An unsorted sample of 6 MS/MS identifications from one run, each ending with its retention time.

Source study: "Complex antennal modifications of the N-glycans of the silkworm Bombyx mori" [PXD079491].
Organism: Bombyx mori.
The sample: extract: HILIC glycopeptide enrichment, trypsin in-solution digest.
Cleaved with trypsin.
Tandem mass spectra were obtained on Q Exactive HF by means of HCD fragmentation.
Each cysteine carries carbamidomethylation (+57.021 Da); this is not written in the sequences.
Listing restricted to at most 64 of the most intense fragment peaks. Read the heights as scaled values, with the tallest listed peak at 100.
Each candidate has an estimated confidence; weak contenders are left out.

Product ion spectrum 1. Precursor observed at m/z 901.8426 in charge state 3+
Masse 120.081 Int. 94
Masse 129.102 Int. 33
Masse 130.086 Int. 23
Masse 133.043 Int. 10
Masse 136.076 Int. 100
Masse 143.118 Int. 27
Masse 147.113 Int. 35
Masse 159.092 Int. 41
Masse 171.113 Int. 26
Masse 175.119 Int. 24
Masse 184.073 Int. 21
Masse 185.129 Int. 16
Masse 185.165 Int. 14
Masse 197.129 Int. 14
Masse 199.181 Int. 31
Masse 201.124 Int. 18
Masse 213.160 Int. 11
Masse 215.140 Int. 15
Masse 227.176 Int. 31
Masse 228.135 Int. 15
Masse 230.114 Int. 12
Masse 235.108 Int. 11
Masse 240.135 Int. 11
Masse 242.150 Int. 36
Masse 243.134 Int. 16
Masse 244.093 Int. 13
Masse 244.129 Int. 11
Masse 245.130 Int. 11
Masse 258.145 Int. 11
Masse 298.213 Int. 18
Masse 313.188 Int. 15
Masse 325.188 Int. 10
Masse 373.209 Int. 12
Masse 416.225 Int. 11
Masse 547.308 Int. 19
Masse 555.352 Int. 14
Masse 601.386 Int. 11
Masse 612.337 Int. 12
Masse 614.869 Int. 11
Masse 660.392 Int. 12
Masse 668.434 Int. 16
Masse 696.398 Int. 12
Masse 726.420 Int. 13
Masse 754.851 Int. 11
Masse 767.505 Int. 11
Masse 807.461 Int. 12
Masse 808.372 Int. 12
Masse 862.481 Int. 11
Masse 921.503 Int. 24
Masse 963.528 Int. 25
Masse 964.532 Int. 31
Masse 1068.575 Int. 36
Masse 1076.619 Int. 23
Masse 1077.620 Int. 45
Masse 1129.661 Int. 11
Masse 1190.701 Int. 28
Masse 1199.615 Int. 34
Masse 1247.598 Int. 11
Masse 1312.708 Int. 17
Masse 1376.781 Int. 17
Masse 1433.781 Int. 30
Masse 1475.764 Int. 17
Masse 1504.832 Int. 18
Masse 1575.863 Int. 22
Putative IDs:
1. VAALSLLVSFQVYLMFNFISEAIK, probability 99%
Explained peaks: 147.11 -> y1; 547.31 -> y5; 660.39 -> y6; 807.46 -> y7; 921.50 -> y8; 1068.58 -> y9; 1199.62 -> y10; 1312.71 -> y11; 1475.76 -> y12; 171.11 -> b2; 242.15 -> b3; 555.35 -> b6; 668.43 -> b7; 767.51 -> b8; 1129.66 -> b11; 129.10 -> y1-H2O; 130.09 -> y1-NH3; 143.12 -> a2; 185.13 -> int AL; 185.17 -> int LV-CO; 199.18 -> int LL-CO; 201.12 -> int LS; 213.16 -> int LV; 227.18 -> int LL; 228.14 -> int QV; 235.11 -> int SF; 245.13 -> int LM; 120.08 -> imm. F; 136.08 -> imm. Y
Retention time: 222.3 min

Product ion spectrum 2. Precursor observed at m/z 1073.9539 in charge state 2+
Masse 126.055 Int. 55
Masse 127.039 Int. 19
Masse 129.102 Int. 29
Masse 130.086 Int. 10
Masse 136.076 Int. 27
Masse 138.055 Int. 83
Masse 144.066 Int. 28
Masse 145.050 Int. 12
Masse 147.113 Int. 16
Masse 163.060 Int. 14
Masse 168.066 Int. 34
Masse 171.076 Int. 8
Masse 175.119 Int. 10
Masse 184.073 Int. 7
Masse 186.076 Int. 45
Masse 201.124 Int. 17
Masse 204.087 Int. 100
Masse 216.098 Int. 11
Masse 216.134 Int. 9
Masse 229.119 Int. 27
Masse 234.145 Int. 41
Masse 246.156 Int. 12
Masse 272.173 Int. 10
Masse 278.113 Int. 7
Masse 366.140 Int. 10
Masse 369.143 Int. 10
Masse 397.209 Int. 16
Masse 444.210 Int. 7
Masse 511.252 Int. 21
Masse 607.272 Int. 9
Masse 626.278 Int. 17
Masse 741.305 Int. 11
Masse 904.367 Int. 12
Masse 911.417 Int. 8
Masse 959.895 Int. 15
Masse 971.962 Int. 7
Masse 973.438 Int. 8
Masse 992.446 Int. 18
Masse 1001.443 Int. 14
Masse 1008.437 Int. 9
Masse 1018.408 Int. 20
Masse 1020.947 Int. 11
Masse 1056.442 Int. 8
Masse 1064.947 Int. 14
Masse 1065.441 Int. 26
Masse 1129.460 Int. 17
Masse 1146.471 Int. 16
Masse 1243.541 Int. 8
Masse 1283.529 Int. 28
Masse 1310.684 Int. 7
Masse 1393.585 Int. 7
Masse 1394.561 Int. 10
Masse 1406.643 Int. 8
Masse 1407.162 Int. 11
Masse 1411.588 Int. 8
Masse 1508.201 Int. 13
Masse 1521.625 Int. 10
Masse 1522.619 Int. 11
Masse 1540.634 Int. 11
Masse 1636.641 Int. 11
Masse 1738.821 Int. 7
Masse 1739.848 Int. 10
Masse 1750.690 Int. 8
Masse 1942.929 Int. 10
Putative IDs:
1. VETNYEQHQNYDDNYSK, probability 99%
Explained peaks: 147.11 -> y1; 234.15 -> y2; 397.21 -> y3; 511.25 -> y4; 626.28 -> y5; 741.31 -> y6; 904.37 -> y7; 1018.41 -> y8; 1146.47 -> y9; 1283.53 -> y10; 1411.59 -> y11; 1540.63 -> y12; 959.90 -> y15++; 229.12 -> b2; 444.21 -> b4; 607.27 -> b5; 1243.54 -> b10; 1521.63 -> b12; 1636.64 -> b13; 1750.69 -> b14; 129.10 -> y1-H2O; 130.09 -> y1-NH3; 216.13 -> y2-H2O; 1393.59 -> y11-H2O; 1394.56 -> y11-NH3; 1522.62 -> y12-H2O; 201.12 -> a2; 1064.95 -> parent-H2O++; 1065.44 -> parent-NH3++; 216.10 -> int TN; 278.11 -> int NY; 136.08 -> imm. Y
Retention time: 49.2 min

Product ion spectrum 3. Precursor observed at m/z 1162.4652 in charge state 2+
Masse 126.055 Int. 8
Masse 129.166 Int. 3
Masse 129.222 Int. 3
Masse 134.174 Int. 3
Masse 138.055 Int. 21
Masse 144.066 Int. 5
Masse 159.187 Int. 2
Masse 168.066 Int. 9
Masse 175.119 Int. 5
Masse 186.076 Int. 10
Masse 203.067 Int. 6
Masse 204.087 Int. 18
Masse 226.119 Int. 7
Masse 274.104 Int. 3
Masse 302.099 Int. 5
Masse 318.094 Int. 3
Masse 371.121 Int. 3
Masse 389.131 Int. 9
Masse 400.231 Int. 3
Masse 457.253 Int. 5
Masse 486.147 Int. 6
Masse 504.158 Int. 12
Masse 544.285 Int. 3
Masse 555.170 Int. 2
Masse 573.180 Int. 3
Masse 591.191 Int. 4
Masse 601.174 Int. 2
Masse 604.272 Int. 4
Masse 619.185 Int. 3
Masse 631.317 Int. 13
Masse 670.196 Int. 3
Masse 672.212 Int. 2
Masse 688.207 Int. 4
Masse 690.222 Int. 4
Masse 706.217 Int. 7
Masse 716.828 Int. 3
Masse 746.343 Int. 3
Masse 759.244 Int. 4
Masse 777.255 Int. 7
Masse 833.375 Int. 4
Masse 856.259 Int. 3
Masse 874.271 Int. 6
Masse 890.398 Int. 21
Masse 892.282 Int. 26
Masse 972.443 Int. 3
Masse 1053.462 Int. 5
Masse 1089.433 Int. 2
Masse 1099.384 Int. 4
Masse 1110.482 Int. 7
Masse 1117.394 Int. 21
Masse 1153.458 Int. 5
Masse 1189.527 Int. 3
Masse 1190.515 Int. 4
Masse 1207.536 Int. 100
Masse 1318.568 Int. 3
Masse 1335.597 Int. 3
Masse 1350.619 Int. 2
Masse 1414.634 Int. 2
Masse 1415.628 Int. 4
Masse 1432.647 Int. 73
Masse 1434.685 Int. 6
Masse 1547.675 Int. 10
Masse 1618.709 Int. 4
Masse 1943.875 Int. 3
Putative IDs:
1. SDADDSDADPQPGYGSDSSGPQR, probability 99%
Explained peaks: 175.12 -> y1; 400.23 -> y3; 457.25 -> y4; 544.29 -> y5; 631.32 -> y6; 746.34 -> y7; 833.38 -> y8; 890.40 -> y9; 1053.46 -> y10; 1110.48 -> y11; 1207.54 -> y12; 604.27 -> y12++; 1335.60 -> y13; 1432.65 -> y14; 716.83 -> y14++; 1547.68 -> y15; 1618.71 -> y16; 203.07 -> b2; 274.10 -> b3; 389.13 -> b4; 504.16 -> b5; 591.19 -> b6; 706.22 -> b7; 777.26 -> b8; 892.28 -> b9; 1117.39 -> b11; 1189.53 -> y12-H2O; 1190.52 -> y12-NH3; 1318.57 -> y13-NH3; 1414.63 -> y14-H2O; 1415.63 -> y14-NH3; 371.12 -> b4-H2O; 486.15 -> b5-H2O; 573.18 -> b6-H2O; 688.21 -> b7-H2O; 759.24 -> b8-H2O; 874.27 -> b9-H2O; 1099.38 -> b11-H2O; 1153.46 -> parent-H2O++; 226.12 -> int PQ; 302.10 -> int DAD; 318.09 -> int DDS
Retention time: 42.9 min

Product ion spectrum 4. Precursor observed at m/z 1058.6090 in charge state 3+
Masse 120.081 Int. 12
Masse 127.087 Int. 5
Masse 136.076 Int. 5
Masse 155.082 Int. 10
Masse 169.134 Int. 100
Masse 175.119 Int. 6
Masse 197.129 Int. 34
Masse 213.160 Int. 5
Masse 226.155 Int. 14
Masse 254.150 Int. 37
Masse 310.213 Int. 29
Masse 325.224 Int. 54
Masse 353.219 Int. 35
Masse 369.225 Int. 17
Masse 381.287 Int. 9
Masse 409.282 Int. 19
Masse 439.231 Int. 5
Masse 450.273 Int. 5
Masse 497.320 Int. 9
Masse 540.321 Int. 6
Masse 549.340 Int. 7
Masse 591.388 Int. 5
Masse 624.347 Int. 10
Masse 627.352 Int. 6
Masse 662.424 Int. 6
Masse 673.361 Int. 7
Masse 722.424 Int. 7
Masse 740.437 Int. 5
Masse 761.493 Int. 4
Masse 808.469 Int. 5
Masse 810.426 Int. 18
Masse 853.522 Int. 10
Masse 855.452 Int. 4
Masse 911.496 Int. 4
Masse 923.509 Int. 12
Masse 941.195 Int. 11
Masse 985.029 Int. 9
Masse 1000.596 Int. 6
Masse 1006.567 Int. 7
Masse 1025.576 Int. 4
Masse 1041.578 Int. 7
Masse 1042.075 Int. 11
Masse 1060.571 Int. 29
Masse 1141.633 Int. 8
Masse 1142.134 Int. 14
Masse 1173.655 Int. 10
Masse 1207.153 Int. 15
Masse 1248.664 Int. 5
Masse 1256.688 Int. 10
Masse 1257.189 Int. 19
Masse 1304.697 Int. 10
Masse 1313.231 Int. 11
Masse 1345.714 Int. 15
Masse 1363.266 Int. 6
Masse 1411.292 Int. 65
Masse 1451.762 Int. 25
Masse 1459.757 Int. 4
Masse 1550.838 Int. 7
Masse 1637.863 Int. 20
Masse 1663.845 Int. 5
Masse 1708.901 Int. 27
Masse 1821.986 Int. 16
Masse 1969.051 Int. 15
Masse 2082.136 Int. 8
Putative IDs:
1. VGPVPVLVMSLLFIASVFMLHIWGKYTR, probability 98%
Explained peaks: 175.12 -> y1; 439.23 -> y3; 624.35 -> y5; 810.43 -> y6; 923.51 -> y7; 1060.57 -> y8; 1173.66 -> y9; 1304.70 -> y10; 1451.76 -> y11; 1550.84 -> y12; 1637.86 -> y13; 1708.90 -> y14; 1821.99 -> y15; 911.50 -> y15++; 1969.05 -> y16; 985.03 -> y16++; 2082.14 -> y17; 1041.58 -> y17++; 1141.63 -> y19++; 1207.15 -> y20++; 1256.69 -> y21++; 1313.23 -> y22++; 1411.29 -> y24++; 1006.57 -> y26+++; 1025.58 -> y27+++; 254.15 -> b3; 353.22 -> b4; 450.27 -> b5; 549.34 -> b6; 662.42 -> b7; 761.49 -> b8; 226.16 -> a3; 325.22 -> a4; 127.09 -> int GP-CO; 155.08 -> int GP; 169.13 -> int PV-CO; 197.13 -> int PV; 213.16 -> int VL; 310.21 -> int PVL; 409.28 -> int VPVL; 540.32 -> int PVLVM; 627.35 -> int PVLVMS; 120.08 -> imm. F; 136.08 -> imm. Y; 1042.08 -> y17++ 13C; 1142.13 -> y19++ 13C; 1257.19 -> y21++ 13C
Retention time: 223.1 min

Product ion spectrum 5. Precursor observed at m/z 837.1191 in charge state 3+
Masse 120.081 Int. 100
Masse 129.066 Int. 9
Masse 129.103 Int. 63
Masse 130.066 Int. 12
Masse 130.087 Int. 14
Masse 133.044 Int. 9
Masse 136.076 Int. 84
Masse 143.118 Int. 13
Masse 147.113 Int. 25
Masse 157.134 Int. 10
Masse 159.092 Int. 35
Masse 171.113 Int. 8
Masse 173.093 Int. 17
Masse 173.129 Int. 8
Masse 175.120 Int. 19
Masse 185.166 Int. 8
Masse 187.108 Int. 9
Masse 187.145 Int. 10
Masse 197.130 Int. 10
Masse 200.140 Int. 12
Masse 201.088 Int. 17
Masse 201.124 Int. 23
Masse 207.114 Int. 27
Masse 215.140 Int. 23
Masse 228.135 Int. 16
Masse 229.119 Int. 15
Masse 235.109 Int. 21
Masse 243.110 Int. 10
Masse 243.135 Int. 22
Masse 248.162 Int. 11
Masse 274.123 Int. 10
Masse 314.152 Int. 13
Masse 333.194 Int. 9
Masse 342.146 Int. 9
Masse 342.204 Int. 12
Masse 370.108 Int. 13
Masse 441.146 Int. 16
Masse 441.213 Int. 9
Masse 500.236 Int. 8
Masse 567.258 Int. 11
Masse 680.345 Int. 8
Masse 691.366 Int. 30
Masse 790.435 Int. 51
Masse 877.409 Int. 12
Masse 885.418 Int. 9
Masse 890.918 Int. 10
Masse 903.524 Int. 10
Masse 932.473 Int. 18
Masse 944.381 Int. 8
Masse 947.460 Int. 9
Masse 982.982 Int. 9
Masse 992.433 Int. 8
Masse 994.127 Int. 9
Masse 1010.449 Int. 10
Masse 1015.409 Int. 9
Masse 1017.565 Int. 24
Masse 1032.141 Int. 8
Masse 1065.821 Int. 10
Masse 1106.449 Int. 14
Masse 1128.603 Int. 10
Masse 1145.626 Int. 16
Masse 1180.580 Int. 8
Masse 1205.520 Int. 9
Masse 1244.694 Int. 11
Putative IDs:
1. SFANFIDVNGTVVQNIVSNEITK, probability 99%
Explained peaks: 147.11 -> y1; 248.16 -> y2; 691.37 -> y6; 790.44 -> y7; 903.52 -> y8; 1017.57 -> y9; 1145.63 -> y10; 1244.69 -> y11; 235.11 -> b2; 567.26 -> b5; 680.35 -> b6; 129.10 -> y1-H2O; 130.09 -> y1-NH3; 1128.60 -> y10-NH3; 877.41 -> b8-NH3; 207.11 -> a2; 120.08 -> imm. F
Retention time: 203.1 min

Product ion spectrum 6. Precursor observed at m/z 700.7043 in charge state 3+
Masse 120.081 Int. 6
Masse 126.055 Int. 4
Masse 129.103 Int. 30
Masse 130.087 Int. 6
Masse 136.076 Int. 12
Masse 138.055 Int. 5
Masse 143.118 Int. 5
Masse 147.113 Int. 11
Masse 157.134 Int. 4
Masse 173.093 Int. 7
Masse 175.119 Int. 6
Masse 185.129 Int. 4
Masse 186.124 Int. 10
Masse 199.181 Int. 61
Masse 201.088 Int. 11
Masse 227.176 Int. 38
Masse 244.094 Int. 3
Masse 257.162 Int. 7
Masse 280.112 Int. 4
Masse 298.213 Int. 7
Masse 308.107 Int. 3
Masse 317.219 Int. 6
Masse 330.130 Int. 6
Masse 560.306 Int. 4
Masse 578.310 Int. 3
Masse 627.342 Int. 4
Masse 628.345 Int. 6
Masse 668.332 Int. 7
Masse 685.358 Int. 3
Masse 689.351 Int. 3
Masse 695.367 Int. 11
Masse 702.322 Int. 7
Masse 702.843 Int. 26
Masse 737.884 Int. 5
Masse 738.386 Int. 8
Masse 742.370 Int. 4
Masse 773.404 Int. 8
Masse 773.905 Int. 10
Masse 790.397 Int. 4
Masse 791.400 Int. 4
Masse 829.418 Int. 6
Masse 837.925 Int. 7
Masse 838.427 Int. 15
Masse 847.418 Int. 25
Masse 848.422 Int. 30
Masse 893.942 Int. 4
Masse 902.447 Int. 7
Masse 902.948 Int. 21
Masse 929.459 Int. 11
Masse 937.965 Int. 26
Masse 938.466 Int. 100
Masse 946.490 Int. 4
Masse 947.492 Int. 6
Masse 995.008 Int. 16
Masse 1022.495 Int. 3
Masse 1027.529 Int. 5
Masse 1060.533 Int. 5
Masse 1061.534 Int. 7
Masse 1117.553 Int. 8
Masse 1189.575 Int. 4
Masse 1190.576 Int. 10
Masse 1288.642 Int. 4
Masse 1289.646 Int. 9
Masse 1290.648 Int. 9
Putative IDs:
1. ILAEEAGKVENVGTENEGIK, probability 99%
Explained peaks: 147.11 -> y1; 317.22 -> y3; 560.31 -> y5; 689.35 -> y6; 790.40 -> y7; 847.42 -> y8; 946.49 -> y9; 1060.53 -> y10; 1189.58 -> y11; 1288.64 -> y12; 227.18 -> b2; 298.21 -> b3; 627.34 -> b6; 129.10 -> y1-H2O; 130.09 -> y1-NH3; 929.46 -> y9-NH3; 199.18 -> a2; 257.16 -> int AGK; 330.13 -> int AEE; 791.40 -> y7 13C
Retention time: 88.3 min